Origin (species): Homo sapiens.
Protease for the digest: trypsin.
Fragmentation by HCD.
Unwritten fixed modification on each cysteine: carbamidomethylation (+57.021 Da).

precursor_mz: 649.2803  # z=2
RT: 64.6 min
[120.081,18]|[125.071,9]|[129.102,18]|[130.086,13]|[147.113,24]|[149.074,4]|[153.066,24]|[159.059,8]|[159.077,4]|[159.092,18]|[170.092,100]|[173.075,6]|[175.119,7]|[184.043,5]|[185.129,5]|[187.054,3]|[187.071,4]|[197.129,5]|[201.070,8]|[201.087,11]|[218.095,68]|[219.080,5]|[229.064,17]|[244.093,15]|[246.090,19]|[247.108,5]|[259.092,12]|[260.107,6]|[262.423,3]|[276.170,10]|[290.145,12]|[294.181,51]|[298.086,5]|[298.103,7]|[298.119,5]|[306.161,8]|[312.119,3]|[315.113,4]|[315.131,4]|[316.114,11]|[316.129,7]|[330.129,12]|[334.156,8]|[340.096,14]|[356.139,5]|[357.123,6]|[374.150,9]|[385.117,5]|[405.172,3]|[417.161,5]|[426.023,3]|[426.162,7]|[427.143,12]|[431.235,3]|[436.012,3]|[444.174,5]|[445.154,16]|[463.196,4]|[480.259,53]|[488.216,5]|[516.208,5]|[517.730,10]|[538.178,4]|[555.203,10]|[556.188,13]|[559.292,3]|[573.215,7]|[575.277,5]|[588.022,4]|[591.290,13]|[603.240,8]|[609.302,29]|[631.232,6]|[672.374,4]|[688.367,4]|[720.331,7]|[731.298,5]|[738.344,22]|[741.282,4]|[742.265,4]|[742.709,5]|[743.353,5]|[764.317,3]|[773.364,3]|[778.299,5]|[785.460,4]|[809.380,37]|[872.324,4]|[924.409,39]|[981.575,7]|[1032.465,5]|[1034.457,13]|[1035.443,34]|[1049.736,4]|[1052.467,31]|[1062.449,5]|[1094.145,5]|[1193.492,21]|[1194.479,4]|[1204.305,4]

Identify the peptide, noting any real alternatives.
NMQN[+0.9840]AEEWFK
Est. probability: 99%
Competing matches: n/a

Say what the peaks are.
immonium F (120.081) | y1-H2O (129.102) | y1-NH3 (130.086) | y1 (147.113) | int N[+0.9840]A-CO (159.077) | immonium W (159.092) | int N[+0.9840]A (187.071) | int AE (201.087) | a2 (218.095) | b2-NH3 (229.064) | int QN[+0.9840] (244.093) | b2 (246.090) | int EE (259.092) | int MQ (260.107) | y2-H2O (276.170) | y2 (294.181) | int N[+0.9840]AE-H2O (298.103) | int EW-H2O (298.119) | int WF-CO (306.161) | int AEE-H2O (312.119) | int QN[+0.9840]A (315.131) | int N[+0.9840]AE (316.114) | int EW (316.129) | int AEE (330.129) | int WF (334.156) | b3-H2O (356.139) | b3-NH3 (357.123) | b3 (374.150) | int QN[+0.9840]AE (444.174) | int N[+0.9840]AEE (445.154) | int EWF (463.196) | y3 (480.259) | int AEEW (516.208) | y8-H2O^2 (517.730) | y4-H2O (591.290) | y4 (609.302) | y5-H2O (720.331) | y5 (738.344) | y6 (809.380) | y7 (924.409) | y8-H2O (1034.457) | y8-NH3 (1035.443) | y8 (1052.467)

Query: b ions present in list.
b2 and b3.

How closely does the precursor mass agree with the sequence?
The m/z should be 649.2795 in theory, so the error is +1.2 ppm.

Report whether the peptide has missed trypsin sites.
None present.